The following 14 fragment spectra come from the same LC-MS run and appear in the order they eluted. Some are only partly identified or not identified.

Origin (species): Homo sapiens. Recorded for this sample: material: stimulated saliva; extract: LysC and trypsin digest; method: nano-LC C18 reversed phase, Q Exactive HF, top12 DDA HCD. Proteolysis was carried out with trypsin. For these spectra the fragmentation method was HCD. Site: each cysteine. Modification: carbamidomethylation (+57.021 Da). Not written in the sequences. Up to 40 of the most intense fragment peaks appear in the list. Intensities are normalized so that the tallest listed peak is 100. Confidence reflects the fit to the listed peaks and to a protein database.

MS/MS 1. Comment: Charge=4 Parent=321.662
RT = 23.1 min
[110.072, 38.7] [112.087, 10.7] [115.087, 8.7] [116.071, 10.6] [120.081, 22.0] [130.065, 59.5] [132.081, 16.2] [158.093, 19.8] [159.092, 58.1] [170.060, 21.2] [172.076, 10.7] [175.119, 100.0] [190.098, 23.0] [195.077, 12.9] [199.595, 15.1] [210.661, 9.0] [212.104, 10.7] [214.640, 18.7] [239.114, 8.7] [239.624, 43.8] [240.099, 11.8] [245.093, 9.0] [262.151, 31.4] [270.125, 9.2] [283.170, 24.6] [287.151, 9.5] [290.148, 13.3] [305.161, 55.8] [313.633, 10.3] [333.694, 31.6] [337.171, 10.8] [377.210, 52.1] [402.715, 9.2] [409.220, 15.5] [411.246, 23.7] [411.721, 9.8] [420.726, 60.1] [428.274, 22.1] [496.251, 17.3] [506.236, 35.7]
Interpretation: QEWSSTHPRR
Assignment confidence: confident, 99%
Alternatives: none
Theoretical neutral mass: 1282.6167 Da
From protein: Cornulin (CRNN, Q9UBG3)
Protein's organism: Homo sapiens
Neutral mass: 1282.619 Da
Residues whose order the peaks leave open: Q1-W3, P8-R9
Labelled peaks: 110.072 (Imm-H), 112.087 (Imm-R-NH3), 158.093 (y1-NH3), 159.092 (Imm-W), 175.119 (y1), 214.640 (y3 2+), 239.114 (internal-TH), 240.099 (b2-H2O), 283.170 (y4 2+), 333.694 (y5 2+), 377.210 (y6 2+), 411.246 (y3-NH3), 411.721 (y7-H2O 2+), 420.726 (y7 2+), 428.274 (y3)

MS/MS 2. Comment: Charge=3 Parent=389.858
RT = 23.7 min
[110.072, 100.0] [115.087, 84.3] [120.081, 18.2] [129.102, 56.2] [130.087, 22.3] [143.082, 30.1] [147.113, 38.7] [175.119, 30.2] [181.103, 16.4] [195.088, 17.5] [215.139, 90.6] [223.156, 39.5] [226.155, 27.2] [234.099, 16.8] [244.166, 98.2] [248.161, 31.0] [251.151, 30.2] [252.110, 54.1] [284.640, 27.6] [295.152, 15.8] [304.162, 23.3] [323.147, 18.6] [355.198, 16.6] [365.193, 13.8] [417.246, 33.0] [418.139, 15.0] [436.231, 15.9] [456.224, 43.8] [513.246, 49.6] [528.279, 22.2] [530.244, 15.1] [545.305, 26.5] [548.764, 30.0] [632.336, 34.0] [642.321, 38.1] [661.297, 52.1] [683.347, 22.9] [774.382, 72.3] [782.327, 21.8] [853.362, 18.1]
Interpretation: AAGGHLCQQ[Deamidated]PK
Assignment confidence: possible, 50%
Alternatives: AAGGHLCQ[Deamidated]QPK - possible, 50%
Too few site-determining ions to place the modification firmly.
From protein: Mucin-5B (MUC5B, Q9HC84)
Protein's organism: Homo sapiens
Neutral mass: 1166.552 Da
Labelled peaks (first sequence): 110.072 (Imm-H), 115.087 (a2), 129.102 (y1-H2O), 130.087 (y1-NH3), 143.082 (b2), 147.113 (y1), 195.088 (internal-GH), 223.156 (internal-HL-CO), 226.155 (y2-H2O), 244.166 (y2), 251.151 (internal-HL), 252.110 (internal-GGH), 323.147 (internal-AGGH), 355.198 (y3-H2O), 365.193 (internal-GGHL), 418.139 (internal-CQQ[Deamidated]), 456.224 (y7 2+), 513.246 (y9 2+), 548.764 (y10 2+), 661.297 (y5), 774.382 (y6)

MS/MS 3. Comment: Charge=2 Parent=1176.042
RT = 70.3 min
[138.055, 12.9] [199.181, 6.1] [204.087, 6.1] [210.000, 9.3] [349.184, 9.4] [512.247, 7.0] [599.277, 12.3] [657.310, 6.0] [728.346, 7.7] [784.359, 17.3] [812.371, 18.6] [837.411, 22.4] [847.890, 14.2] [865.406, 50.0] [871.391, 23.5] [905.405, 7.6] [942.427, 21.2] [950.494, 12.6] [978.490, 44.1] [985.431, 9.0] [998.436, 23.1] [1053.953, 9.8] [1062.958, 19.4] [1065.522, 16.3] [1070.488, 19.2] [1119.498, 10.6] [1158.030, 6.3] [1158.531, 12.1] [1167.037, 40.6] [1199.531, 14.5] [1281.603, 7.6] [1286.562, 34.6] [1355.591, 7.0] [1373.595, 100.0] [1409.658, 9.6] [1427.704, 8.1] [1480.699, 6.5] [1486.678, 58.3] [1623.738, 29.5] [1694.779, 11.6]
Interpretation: LLEGEDAHLSSQ[Deamidated]QASGQSYSSR
Assignment confidence: confident, 99%
Alternatives: none
Theoretical neutral mass: 2350.0673 Da
From protein: Keratin, type I cytoskeletal 16 (KRT16, P08779)
Protein's organism: Homo sapiens
Neutral mass: 2350.069 Da
Residues whose order the peaks leave open: G4-E5, G16-Q17, S20-R22
Labelled peaks: 199.181 (a2), 349.184 (y3), 512.247 (y4), 599.277 (y5), 657.310 (b6), 728.346 (b7), 784.359 (y7), 812.371 (y15 2+), 837.411 (a8), 847.890 (y16 2+), 865.406 (b8), 871.391 (y8), 905.405 (y17 2+), 942.427 (y9), 950.494 (a9), 978.490 (b9), 998.436 (y19 2+), 1053.953 (y20-H2O 2+), 1062.958 (y20 2+), 1065.522 (b10), 1070.488 (y10), 1119.498 (y21 2+), 1167.037 (prec-H2O 2+), 1199.531 (y11), 1281.603 (b12), 1286.562 (y12), 1355.591 (y13-H2O), 1373.595 (y13), 1409.658 (b13), 1480.699 (b14), 1486.678 (y14), 1623.738 (y15), 1694.779 (y16)

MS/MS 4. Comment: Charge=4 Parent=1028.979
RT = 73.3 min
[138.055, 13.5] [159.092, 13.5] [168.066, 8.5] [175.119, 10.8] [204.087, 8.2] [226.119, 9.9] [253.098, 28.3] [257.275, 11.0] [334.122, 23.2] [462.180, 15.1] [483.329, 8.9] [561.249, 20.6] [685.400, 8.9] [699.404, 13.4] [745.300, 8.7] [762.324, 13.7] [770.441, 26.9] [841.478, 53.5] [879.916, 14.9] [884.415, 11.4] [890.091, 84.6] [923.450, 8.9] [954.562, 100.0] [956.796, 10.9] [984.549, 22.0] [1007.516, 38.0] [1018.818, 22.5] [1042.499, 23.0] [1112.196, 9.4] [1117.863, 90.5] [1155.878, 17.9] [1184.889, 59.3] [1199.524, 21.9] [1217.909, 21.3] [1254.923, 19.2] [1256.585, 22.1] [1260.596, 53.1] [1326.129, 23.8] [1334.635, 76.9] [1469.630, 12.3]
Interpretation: WM[Oxidation]QVSNPEAGETVPGGQAQTGASTESGRQEWSSTHPRR
Assignment confidence: probable, 90%
Alternatives: none
Theoretical neutral mass: 4111.8791 Da
From protein: Cornulin (CRNN, Q9UBG3)
Protein's organism: Homo sapiens
Neutral mass: 4111.887 Da
Residues whose order the peaks leave open: W1-M2, P7-E8, G10-E11, T12-V13, P14-R37
Labelled peaks: 159.092 (Imm-W), 175.119 (y1), 334.122 (b2), 462.180 (b3), 561.249 (b4), 745.300 (b6-NH3), 762.324 (b6), 890.091 (y25 3+), 956.796 (y27 3+), 1018.818 (y29 3+), 1042.499 (y30 3+), 1117.863 (y32 3+), 1155.878 (y33 3+), 1184.889 (y34 3+), 1217.909 (y35 3+), 1260.596 (y36 3+), 1326.129 (y25-NH3 2+), 1334.635 (y25 2+)

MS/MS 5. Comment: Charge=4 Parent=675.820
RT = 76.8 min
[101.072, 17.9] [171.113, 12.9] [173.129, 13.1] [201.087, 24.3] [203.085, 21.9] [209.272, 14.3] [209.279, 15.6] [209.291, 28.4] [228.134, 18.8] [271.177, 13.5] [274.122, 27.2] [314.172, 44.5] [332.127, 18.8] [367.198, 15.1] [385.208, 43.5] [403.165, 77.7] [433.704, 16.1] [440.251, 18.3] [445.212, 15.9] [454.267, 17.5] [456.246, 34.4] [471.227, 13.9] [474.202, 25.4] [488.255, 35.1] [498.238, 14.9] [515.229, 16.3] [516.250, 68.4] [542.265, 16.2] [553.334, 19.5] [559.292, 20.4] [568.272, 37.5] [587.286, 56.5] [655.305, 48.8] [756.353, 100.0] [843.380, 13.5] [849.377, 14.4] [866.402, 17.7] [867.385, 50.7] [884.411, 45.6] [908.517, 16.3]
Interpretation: LGGAGSISVSHSGMGSSSGSIQTSGGSGYK
Assignment confidence: possible, 60%
Alternatives: none
Neutral mass: 2699.251 Da
Labelled peaks: 101.072 (Imm-Q), 171.113 (b2), 228.134 (b3), 367.198 (y3), 433.704 (y9-H2O 2+), 568.272 (y6), 655.305 (y7), 756.353 (y8), 843.380 (b20-H2O 2+), 866.402 (y9-H2O), 867.385 (y9-NH3), 884.411 (y9)

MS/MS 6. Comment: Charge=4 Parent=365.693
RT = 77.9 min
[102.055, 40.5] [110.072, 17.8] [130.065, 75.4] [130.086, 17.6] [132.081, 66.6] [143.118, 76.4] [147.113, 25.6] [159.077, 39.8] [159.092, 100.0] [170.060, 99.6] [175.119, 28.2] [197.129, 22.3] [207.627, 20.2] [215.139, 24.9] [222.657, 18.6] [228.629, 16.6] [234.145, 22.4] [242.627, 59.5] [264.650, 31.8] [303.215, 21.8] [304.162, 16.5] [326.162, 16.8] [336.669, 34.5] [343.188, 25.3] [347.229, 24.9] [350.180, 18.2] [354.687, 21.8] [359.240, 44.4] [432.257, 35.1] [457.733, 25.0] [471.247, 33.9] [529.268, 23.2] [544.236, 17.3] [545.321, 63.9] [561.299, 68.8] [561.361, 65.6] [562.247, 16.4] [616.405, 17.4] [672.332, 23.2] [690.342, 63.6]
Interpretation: WRWQLEEERK
Assignment confidence: confident, 99%
Alternatives: none
Theoretical neutral mass: 1458.7368 Da
From protein: Trichohyalin (TCHH, Q07283)
Protein's organism: Homo sapiens
Neutral mass: 1458.743 Da
Residues whose order the peaks leave open: W1-R2, Q4-L5
Labelled peaks: 102.055 (Imm-E), 130.086 (y1-NH3), 147.113 (y1), 159.092 (Imm-W), 207.627 (y3-H2O 2+), 303.215 (y2), 326.162 (b2-NH3), 336.669 (y5-H2O 2+), 343.188 (b2), 432.257 (y3), 457.733 (y7-NH3 2+), 471.247 (internal-RWQ), 529.268 (b3), 544.236 (internal-EEER), 561.299 (y4), 672.332 (y5-H2O), 690.342 (y5)

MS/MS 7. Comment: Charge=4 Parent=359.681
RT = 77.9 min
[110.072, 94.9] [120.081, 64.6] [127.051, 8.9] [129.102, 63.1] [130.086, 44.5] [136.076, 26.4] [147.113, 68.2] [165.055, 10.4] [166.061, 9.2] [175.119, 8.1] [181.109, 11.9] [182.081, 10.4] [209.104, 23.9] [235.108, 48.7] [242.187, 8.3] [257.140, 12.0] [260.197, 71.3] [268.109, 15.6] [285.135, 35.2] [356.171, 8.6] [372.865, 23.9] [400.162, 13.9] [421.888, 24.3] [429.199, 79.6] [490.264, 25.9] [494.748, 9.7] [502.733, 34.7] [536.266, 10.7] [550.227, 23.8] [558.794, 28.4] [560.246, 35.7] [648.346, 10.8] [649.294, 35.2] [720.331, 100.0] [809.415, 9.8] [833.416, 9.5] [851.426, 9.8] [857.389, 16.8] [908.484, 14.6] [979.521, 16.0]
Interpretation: GN[Deamidated]FHAVYRDDLK
Assignment confidence: confident, 98%
Alternatives: none
Theoretical neutral mass: 1434.6892 Da
From protein: Protein S100-A8 (S100A8, P05109)
Protein's organism: Homo sapiens
Neutral mass: 1434.695 Da
Residues whose order the peaks leave open: G1-N2, Y7-D10
Labelled peaks: 110.072 (Imm-H), 120.081 (Imm-F), 129.102 (y1-H2O), 130.086 (y1-NH3), 136.076 (Imm-Y), 147.113 (y1), 181.109 (internal-HA-CO), 209.104 (internal-HA), 242.187 (y2-H2O), 257.140 (internal-FH-CO), 260.197 (y2), 285.135 (internal-FH), 356.171 (internal-FHA), 372.865 (y9 3+), 400.162 (internal-N[Deamidated]FH), 421.888 (y10 3+), 490.264 (y8 2+), 550.227 (internal-YRDD), 558.794 (y9 2+), 809.415 (y6), 908.484 (y7), 979.521 (y8)

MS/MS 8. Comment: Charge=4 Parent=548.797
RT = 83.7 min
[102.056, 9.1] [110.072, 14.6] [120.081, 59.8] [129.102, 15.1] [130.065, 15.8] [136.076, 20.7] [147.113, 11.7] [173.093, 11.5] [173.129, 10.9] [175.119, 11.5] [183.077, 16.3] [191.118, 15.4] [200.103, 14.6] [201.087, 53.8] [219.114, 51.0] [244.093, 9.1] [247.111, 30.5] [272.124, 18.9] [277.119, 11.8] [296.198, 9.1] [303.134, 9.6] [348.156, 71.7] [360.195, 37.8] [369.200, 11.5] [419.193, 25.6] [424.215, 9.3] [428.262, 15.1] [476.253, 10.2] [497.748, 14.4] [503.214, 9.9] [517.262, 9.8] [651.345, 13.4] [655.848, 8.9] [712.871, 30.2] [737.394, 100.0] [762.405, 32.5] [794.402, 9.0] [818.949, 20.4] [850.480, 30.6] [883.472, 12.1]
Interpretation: AQLNELVNSHGRSQEQLIR
Assignment confidence: probable, 90%
Alternatives: none
Theoretical neutral mass: 2191.1458 Da
From protein: Envoplakin (EVPL, Q92817)
Protein's organism: Homo sapiens
Neutral mass: 2191.159 Da
Residues whose order the peaks leave open: A1-Q2, L3-N4, S9-I18
Labelled peaks: 102.056 (Imm-E), 110.072 (Imm-H), 175.119 (y1), 183.077 (b2-NH3), 200.103 (b2), 651.345 (b6-H2O), 655.848 (y11 2+), 712.871 (y12 2+), 762.405 (y13 2+), 818.949 (y14 2+), 883.472 (y15 2+)

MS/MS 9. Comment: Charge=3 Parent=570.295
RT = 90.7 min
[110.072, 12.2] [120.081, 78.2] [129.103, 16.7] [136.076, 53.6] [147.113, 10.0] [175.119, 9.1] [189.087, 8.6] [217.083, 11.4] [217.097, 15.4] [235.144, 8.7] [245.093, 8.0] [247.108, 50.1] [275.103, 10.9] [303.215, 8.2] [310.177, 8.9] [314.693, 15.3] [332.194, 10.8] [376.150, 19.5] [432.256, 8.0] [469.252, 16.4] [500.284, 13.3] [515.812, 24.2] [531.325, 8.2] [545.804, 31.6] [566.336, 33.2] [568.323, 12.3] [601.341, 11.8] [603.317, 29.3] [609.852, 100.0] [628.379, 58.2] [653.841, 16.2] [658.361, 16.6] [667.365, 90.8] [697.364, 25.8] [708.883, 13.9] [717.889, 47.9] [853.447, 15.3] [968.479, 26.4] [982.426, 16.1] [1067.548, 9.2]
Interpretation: [Gln->pyro-Glu]-QYTDSTFRVPVERK
Assignment confidence: confident, 99%
Alternatives: none
Theoretical neutral mass: 1707.8580 Da
From protein: Ceruloplasmin (CP, P00450)
Protein's organism: Homo sapiens
Neutral mass: 1707.863 Da
Residues whose order the peaks leave open: Q1-Y2, F7-R8
Labelled peaks: 120.081 (Imm-F), 129.103 (y1-H2O), 136.076 (Imm-Y), 147.113 (y1), 189.087 (internal-ST), 217.083 (internal-TD), 247.108 (a2), 275.103 (b2), 303.215 (y2), 314.693 (y5 2+), 376.150 (b3), 432.256 (y3), 515.812 (y8 2+), 531.325 (y4), 566.336 (y9 2+), 601.341 (y10-NH3 2+), 609.852 (y10 2+), 628.379 (y5), 658.361 (y11-H2O 2+), 667.365 (y11 2+), 708.883 (y12-H2O 2+), 717.889 (y12 2+), 982.426 (b8)

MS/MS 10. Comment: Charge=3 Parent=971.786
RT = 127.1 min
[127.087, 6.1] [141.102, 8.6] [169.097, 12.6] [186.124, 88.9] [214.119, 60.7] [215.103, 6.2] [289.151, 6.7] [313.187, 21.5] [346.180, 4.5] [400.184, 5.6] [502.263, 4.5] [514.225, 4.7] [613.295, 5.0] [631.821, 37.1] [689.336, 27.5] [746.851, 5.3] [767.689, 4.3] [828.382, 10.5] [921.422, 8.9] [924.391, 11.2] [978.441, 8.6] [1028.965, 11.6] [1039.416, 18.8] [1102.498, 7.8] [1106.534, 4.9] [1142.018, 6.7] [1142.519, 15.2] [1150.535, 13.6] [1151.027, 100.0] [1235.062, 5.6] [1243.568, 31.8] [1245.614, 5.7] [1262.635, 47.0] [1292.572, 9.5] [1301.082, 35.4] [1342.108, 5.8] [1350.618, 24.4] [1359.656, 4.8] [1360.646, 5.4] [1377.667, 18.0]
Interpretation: NVVDGQPFTNWYDN[Deamidated]GSNQVAFGRGNR
Assignment confidence: confident, 99%
Alternatives: none
Theoretical neutral mass: 2912.3226 Da
Neutral mass: 2912.336 Da
Residues whose order the peaks leave open: N1-V2, G5-Q6, G15-R23, G24-R26
Labelled peaks: 186.124 (a2), 214.119 (b2), 215.103 (internal-VD), 313.187 (b3), 346.180 (y3), 400.184 (internal-VDGQ), 613.295 (b6), 631.821 (y12 2+), 689.336 (y13 2+), 746.851 (y14 2+), 828.382 (y15 2+), 921.422 (y16 2+), 978.441 (y17 2+), 1028.965 (y18 2+), 1102.498 (y19 2+), 1142.018 (y20-H2O 2+), 1142.519 (y20-NH3 2+), 1151.027 (y20 2+), 1235.062 (y22-NH3 2+), 1243.568 (y22 2+), 1245.614 (y12-NH3), 1262.635 (y12), 1292.572 (y23-NH3 2+), 1301.082 (y23 2+), 1342.108 (y24-NH3 2+), 1350.618 (y24 2+), 1359.656 (y13-H2O), 1360.646 (y13-NH3), 1377.667 (y13)

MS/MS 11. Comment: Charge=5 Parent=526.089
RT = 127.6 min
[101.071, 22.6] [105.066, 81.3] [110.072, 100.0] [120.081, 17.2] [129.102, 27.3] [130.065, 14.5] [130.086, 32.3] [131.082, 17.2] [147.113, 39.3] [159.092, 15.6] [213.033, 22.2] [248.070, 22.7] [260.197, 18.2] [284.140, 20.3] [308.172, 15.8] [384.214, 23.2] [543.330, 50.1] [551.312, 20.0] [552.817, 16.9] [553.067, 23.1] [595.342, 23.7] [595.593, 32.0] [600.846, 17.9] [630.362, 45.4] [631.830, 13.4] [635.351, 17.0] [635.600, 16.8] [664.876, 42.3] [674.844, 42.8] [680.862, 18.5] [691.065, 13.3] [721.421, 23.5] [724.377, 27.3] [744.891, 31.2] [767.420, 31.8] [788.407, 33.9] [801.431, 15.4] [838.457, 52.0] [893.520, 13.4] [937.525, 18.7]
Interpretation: SCGLHQLLRGPEVQLVAHSPWLK selected as M+1
Assignment confidence: probable, 90%
Alternatives: none
Theoretical neutral mass: 2624.4009 Da
Neutral mass: 2625.409 Da (M+1 peak)
Residues whose order the peaks leave open: S1-C2, G3-H5, Q6-E12, P20-W21
Labelled peaks: 101.071 (Imm-Q), 110.072 (Imm-H), 129.102 (y1-H2O), 130.086 (y1-NH3), 147.113 (y1), 159.092 (Imm-W), 248.070 (b2), 260.197 (y2), 284.140 (internal-PW), 308.172 (internal-GLH), 384.214 (y6 2+), 543.330 (y4), 630.362 (y5), 674.844 (b12 2+), 691.065 (y18 3+), 724.377 (b13 2+), 767.420 (y6), 788.407 (b14 2+), 838.457 (y7), 937.525 (y8)

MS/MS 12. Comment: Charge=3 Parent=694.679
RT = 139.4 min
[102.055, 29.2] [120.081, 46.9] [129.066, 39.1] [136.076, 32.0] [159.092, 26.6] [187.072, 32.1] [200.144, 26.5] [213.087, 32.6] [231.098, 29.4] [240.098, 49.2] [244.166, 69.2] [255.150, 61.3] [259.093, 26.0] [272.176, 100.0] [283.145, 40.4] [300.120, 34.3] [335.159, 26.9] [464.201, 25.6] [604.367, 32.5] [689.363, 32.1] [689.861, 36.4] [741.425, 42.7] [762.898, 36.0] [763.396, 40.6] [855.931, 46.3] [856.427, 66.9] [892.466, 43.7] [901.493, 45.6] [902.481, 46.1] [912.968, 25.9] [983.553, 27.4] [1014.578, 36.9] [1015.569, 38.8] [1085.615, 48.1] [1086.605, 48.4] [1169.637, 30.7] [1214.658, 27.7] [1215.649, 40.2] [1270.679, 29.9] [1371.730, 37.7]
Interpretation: EQ[Deamidated]LGEFYEALDCLRIPK
Assignment confidence: probable, 95%
Alternatives: none
Theoretical neutral mass: 2081.0139 Da
From protein: Alpha-1-acid glycoprotein 1 (ORM1, P02763)
Protein's organism: Homo sapiens
Neutral mass: 2081.015 Da
Residues whose order the peaks leave open: E1-Q2, G4-E5, D11-I15, P16-K17
Labelled peaks: 102.055 (a1), 120.081 (Imm-F), 136.076 (Imm-Y), 231.098 (a2), 244.166 (y2), 259.093 (b2), 689.363 (y11 2+), 689.861 (y11 2+ isotope), 762.898 (y12 2+), 763.396 (y12 2+ isotope), 855.931 (y14 2+), 856.427 (y14 2+ isotope), 901.493 (y7), 1014.578 (y8), 1085.615 (y9), 1214.658 (y10)

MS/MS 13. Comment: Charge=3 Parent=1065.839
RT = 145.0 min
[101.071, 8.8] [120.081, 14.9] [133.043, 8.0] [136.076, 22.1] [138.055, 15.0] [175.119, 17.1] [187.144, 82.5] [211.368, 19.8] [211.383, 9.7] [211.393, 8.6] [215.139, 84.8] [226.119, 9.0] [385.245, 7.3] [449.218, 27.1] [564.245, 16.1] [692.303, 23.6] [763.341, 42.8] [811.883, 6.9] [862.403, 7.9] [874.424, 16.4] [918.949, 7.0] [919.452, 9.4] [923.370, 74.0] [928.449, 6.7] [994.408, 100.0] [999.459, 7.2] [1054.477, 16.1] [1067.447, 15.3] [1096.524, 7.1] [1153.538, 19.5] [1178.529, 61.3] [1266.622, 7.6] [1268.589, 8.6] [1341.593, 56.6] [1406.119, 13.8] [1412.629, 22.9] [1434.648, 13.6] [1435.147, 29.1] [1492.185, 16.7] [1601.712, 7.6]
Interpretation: TLLGPAFAECHALVDSTAYLAACAQ[Deamidated]DLCR
Assignment confidence: probable, 90%
Alternatives: none
Theoretical neutral mass: 3194.4835 Da
From protein: Mucin-5B (MUC5B, Q9HC84)
Protein's organism: Homo sapiens
Neutral mass: 3194.495 Da
Residues whose order the peaks leave open: T1-L2, P5-T17, L20-A21, Q25-C28
Labelled peaks: 120.081 (Imm-F), 133.043 (Imm-C(cam)), 136.076 (Imm-Y), 175.119 (y1), 187.144 (a2), 215.139 (b2), 226.119 (internal-GPA), 385.245 (b4), 692.303 (y5), 763.341 (y6), 918.949 (b18-H2O 2+), 919.452 (b18-H2O 2+ isotope), 923.370 (y7), 994.408 (y8), 1178.529 (y10), 1341.593 (y11), 1406.119 (y25 2+), 1412.629 (y12), 1434.648 (y26 2+), 1435.147 (y26 2+ isotope)

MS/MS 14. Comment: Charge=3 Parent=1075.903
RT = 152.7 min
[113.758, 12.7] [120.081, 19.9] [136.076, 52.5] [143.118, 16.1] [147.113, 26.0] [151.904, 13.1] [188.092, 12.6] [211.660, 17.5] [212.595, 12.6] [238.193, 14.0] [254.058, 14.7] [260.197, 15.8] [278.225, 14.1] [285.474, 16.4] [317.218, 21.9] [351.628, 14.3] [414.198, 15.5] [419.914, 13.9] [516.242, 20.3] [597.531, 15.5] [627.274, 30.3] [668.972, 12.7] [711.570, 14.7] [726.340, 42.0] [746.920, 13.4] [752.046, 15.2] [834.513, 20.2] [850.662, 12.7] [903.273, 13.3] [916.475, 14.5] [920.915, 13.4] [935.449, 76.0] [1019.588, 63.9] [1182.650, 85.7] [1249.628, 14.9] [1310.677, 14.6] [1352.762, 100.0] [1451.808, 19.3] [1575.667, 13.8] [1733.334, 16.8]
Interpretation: LDGQISSAYPSQEGQVLVGIYGQYQLLGIK selected as M+1
Assignment confidence: probable, 90%
Alternatives: none
Theoretical neutral mass: 3223.6765 Da
From protein: Pancreatic adenocarcinoma up-regulated factor (ZG16B, Q96DA0)
Protein's organism: Homo sapiens
Neutral mass: 3224.687 Da (M+1 peak)
Residues whose order the peaks leave open: L1-Q4, I5-Y9, P10-V18, G19-I20, G22-Q23, Y24-L27
Labelled peaks: 136.076 (Imm-Y), 147.113 (y1), 260.197 (y2), 317.218 (y3), 414.198 (b4), 627.274 (internal-PSQEGQ), 834.513 (y7), 935.449 (b9), 1019.588 (y9), 1182.650 (y10), 1352.762 (y12)